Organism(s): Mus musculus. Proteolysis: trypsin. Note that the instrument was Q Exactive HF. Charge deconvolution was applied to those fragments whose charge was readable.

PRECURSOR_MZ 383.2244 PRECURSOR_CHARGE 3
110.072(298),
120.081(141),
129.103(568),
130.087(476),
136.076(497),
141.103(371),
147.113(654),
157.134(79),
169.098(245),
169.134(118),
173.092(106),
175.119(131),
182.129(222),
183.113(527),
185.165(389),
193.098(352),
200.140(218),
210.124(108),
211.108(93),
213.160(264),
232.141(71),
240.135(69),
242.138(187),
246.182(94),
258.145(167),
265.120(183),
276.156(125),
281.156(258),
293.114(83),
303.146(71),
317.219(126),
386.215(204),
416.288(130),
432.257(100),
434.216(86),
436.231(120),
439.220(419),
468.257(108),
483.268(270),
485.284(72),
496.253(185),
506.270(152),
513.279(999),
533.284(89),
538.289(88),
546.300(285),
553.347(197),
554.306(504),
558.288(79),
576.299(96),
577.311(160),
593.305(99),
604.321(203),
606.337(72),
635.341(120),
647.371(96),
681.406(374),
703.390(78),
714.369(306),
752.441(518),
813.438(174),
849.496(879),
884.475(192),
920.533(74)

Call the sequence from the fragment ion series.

The precursor at m/z 383.2244 with charge 3+ has a neutral mass of 1146.651 Da.

y series read C-terminus first; origin at water plus a proton (19.018):
y1 147.113: +128.095 = K
y2 246.182: +99.069 = V
y3 317.219: +71.037 = A
y4 416.288: +99.069 = V
y5 553.347: +137.059 = H
y(n) 681.406: +128.059 = perhaps Q, or A + G (order unknown)
y(n) 752.441: +71.035 = A
y(n) 849.496: +97.055 = P
y(n) 920.533: +71.037 = A
From the last y ion to the intact peptide (MH+): 227.13 = perhaps A + R, or L/I + N, or Q + V (order unknown)

Result: <gap 227.13>APA<gap 128.059>HVAVK, incomplete where a mass is shown.

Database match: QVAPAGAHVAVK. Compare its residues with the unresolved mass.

Gap 227.13 -> QV (227.127)
Gap 128.059 -> GA (128.059)
Peptide mass: 1146.651 Da (calculated).

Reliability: 0.99
Ion assignments:
  110.07 H immonium
  129.10 y1-18
  130.09 y1-17
  147.11 y1
  200.14 a2
  210.12 b2-18
  211.11 b2-17
  240.14 internal-APA
  246.18 y2
  317.22 y3
  416.29 y4
  434.22 internal-PAGAH
  506.27 b6-18
  533.28 internal-PAGAHV
  553.35 y5
  577.31 b7-18
  681.41 y7
  714.37 b8-18
  752.44 y8
  813.44 b9-18
  849.50 y9
  884.48 b10-18
  920.53 y10